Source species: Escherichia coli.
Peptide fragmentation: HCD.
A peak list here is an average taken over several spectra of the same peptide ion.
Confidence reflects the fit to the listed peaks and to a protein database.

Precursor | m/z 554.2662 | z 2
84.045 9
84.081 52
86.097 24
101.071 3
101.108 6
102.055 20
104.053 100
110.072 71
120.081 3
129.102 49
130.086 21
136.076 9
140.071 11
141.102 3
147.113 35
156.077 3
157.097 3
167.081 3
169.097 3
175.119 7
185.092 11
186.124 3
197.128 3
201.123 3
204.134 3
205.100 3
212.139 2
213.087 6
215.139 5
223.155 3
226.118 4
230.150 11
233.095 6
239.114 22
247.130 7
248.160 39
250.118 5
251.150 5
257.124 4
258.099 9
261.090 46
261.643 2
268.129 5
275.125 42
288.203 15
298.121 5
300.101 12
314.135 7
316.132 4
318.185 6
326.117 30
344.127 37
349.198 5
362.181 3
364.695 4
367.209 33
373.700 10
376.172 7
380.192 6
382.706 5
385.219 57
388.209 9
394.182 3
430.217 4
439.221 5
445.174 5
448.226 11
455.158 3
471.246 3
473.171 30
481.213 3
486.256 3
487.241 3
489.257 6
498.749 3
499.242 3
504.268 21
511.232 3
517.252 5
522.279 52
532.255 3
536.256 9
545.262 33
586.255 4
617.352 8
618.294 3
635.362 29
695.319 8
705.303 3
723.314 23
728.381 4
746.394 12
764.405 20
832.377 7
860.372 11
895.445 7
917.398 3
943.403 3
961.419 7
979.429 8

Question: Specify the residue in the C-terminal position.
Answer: Residue: lysine (K).

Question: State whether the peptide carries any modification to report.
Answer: Yes. To report: cyclisation to pyroglutamate on Q1.

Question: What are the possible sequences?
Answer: Q[Gln->pyro-Glu]TMEIHHTK
Chance of being right: 0.99
Close rivals: n/a

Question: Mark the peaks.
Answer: a1+ at 84.045 | immonium K-NH3 at 84.081 | immonium L/I at 86.097 | immonium K at 101.108 | immonium E at 102.055 | immonium M at 104.053 | immonium H at 110.072 | y1-H2O+ at 129.102 | y1-NH3+ at 130.086 | y1+ at 147.113 | a2+ at 185.092 | internal TM-CO at 205.100 | b2+ at 213.087 | internal IH-CO at 223.155 | y2-H2O+ at 230.150 | internal TM at 233.095 | internal HT at 239.114 | internal HH-CO at 247.130 | y2+ at 248.160 | internal IH at 251.150 | internal ME at 261.090 | y4++ at 261.643 | internal HH at 275.125 | a3+ at 316.132 | y5++ at 318.185 | b3-H2O+ at 326.117 | b3+ at 344.127 | internal EIH-H2O at 362.181 | y3-H2O+ at 367.209 | y6-H2O++ at 373.700 | internal HHT at 376.172 | internal EIH at 380.192 | y6++ at 382.706 | y3+ at 385.219 | internal IHH at 388.209 | y7-H2O++ at 439.221 | a4+ at 445.174 | y7++ at 448.226 | b4-H2O+ at 455.158 | b4+ at 473.171 | b8++ at 481.213 | internal IHHT at 489.257 | y8++ at 498.749 | y8++ M+1 at 499.242 | y4-H2O+ at 504.268 | internal MEIH at 511.232 | internal EIHH at 517.252 | y4+ at 522.279 | parent-H2O++ at 545.262 | b5+ at 586.255 | y5-H2O+ at 617.352 | y5+ at 635.362 | a6+ at 695.319 | b6-H2O+ at 705.303 | b6+ at 723.314 | y6-H2O+ at 746.394 | y6+ at 764.405 | a7+ at 832.377 | b7+ at 860.372 | y7+ at 895.445 | b8-H2O+ at 943.403 | b8+ at 961.419

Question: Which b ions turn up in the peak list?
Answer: b2, b3, b4, b5, b6, b7 and b8.

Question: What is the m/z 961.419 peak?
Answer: You are looking at b8+ at m/z 961.419, which corresponds to the first 8 residues (QTMEIHHT), charge 1+.